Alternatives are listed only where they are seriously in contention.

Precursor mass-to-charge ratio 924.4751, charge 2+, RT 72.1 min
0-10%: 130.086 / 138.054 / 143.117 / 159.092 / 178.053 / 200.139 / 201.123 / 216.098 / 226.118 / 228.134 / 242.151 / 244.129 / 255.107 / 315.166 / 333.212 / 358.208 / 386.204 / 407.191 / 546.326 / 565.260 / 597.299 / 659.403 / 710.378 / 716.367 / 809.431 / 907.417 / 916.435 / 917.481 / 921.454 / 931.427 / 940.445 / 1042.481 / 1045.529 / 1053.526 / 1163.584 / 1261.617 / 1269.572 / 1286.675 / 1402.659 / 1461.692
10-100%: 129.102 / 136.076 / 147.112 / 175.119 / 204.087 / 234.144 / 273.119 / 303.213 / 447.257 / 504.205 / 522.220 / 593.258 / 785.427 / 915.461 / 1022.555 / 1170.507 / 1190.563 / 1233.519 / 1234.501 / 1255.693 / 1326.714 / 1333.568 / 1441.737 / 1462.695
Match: YDKDAPLQEELVNVSK [very high]
Mods: none
Theoretical neutral mass: 1846.9313 Da
Mass error: +2.4 ppm
Matched intensity: 55%
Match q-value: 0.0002
Neutral mass: 1846.936 Da
Order not fixed by the main ion series: Y1-D2, P6-Q8
Ions assigned:
- y1, 147.11
- y2, 234.14
- y3, 333.21
- y4, 447.26
- y5, 546.33
- y6, 659.40
- y8, 917.48
- y11, 1255.69
- y12, 1326.71
- y13, 1441.74
- y14 2+, 785.43
- b3, 407.19
- b4, 522.22
- b5, 593.26
- y1-H2O, 129.10
- y1-NH3, 130.09
- b4-H2O, 504.21
- b9-H2O, 1042.48
- a5, 565.26
- prec-H2O 2+, 915.46
- internal LQ, 242.15
- internal DK, 244.13
- internal KDA, 315.17
- Imm-Y, 136.08

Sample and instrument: For digestion, trypsin was used.